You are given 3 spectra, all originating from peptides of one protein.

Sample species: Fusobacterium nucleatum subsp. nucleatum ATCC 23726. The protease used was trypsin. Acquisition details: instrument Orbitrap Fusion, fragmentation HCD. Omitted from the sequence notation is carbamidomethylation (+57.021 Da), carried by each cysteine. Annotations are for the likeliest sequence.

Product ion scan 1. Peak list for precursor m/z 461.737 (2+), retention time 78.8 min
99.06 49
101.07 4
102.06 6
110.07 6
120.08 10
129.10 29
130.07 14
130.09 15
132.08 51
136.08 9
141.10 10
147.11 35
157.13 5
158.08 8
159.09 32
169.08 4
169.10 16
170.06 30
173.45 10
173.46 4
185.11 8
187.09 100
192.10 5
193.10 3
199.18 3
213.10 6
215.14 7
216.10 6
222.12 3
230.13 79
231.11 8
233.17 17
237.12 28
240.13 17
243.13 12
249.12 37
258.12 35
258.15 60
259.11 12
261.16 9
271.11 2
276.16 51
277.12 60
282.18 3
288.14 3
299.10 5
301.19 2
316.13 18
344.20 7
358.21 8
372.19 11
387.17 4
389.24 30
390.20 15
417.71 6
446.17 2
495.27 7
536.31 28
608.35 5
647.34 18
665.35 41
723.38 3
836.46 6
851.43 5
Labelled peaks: y1 +K (147.11); y2 +E (276.16); y3 +I (389.24); y4 +F (536.31); y5 +E (665.35); y6 +W (851.43); b2 +AW (258.12); b3 +E (387.17); y1-H2O (129.10); y1-NH3 (130.09); y2-H2O (258.15); y5-H2O (647.34); y6-NH3++ (417.71); a2 (230.13); int. EFI-H2O (372.19); int. EFI (390.20); imm. E (102.06); imm. F (120.08); imm. W (159.09)
First choice: AWEFIEK
Probability: 99%

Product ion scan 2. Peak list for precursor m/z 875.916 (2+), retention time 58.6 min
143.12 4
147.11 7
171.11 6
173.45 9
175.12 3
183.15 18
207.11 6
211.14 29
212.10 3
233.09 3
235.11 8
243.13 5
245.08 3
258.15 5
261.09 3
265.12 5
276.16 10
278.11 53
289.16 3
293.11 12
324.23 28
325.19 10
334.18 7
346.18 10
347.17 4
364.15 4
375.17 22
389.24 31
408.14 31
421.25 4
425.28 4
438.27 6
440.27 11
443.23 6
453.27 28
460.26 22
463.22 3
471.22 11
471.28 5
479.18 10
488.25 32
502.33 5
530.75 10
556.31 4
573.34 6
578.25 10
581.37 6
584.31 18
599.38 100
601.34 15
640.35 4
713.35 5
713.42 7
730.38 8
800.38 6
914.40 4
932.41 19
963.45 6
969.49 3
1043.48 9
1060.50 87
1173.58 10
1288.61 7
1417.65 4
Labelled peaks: y1 +K (147.11); y3 +HR (440.27); y5 +AE (640.35); y6 +C (800.38); y7 +Y (963.45); y8 +P (1060.50); y8++ (530.75); y9 +I (1173.58); y10 +D (1288.61); y11 +E (1417.65); b2 +VA (171.11); b3 +Y (334.18); b4 +E (463.22); b5 +D (578.25); y8-NH3 (1043.48); a2 (143.12); int. AYE (364.15); int. YED (408.14); int. AYED (479.18)
First choice: VAYEDIPYCAEHRK
Probability: 99%

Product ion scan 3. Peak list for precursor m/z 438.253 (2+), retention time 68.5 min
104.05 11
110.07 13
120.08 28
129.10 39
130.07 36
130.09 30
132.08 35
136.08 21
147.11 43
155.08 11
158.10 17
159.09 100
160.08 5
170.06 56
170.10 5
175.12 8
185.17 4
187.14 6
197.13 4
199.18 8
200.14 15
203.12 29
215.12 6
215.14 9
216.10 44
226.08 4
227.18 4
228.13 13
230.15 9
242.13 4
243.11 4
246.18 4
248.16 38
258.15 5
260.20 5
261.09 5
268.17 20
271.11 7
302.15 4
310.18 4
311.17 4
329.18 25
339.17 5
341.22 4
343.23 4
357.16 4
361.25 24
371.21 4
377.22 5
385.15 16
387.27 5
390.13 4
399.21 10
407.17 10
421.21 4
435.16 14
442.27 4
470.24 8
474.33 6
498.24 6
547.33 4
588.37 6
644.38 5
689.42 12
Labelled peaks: y1 +K (147.11); y2 +T (248.16); y3 +L (361.25); y4 +I (474.33); y5 +N (588.37); y6 +T (689.42); y1-H2O (129.10); y1-NH3 (130.09); y2-H2O (230.15); y3-H2O (343.23); b3-NH3 (385.15); b4-NH3 (498.24); int. TNI-H2O (311.17); int. TNI (329.18); int. NIL (341.22); int. TNIL (442.27); imm. W (159.09)
First choice: WTNILTK
Probability: 99%

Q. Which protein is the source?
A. ABC transporter, solute-binding protein (HMPREF0397_0709, D5RBX4).

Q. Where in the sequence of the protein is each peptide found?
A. AWEFIEK (204-210), VAYEDIPYCAEHRK (327-340), WTNILTK (346-352).

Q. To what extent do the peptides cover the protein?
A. A total of 28 of 352 residues (8%).